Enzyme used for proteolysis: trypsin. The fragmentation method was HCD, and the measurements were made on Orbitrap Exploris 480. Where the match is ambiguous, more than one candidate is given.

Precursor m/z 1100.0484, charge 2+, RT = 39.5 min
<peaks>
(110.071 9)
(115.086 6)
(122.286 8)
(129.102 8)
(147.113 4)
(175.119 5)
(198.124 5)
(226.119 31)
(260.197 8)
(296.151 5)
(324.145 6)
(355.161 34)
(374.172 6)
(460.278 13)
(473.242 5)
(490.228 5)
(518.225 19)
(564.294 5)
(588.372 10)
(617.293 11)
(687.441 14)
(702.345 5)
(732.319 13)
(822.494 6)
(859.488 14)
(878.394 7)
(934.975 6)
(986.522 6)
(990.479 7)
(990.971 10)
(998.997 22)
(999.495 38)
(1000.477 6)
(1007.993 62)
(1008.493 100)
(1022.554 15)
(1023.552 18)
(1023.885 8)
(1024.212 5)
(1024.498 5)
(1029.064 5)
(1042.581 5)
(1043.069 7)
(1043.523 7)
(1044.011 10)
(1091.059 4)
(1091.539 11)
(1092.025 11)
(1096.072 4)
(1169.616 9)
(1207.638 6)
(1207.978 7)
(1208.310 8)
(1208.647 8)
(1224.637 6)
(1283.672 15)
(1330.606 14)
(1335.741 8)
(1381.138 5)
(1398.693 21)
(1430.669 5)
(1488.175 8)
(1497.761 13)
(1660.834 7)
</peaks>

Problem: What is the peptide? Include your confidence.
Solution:
* LAPQEYVDNFYGDVKAEIK	probable, 90%

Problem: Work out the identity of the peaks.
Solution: 129.102 (y1-H2O+), 147.113 (y1+), 260.197 (y2+), 355.161 (int(PQE)), 460.278 (y4+), 518.225 (int(PQEY)), 588.372 (y5+), 617.293 (int(PQEYV)), 687.441 (y6+), 702.345 (b6+), 732.319 (int(PQEYVD)), 859.488 (y8+), 998.997 (y17-H2O++), 999.495 (y17-H2O++ iso1), 1007.993 (y17++), 1008.493 (y17++ iso1), 1022.554 (y9+), 1023.552 (y9+ iso1), 1091.539 (precursor-NH3++), 1169.616 (y10+), 1283.672 (y11+), 1398.693 (y12+), 1497.761 (y13+), 1660.834 (y14+)

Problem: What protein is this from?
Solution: Thioredoxin domain (Amuc_0147, B2ULU7), residues 173 to 191.

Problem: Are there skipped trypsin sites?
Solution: 1, located after K15.

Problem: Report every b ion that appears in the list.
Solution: b6.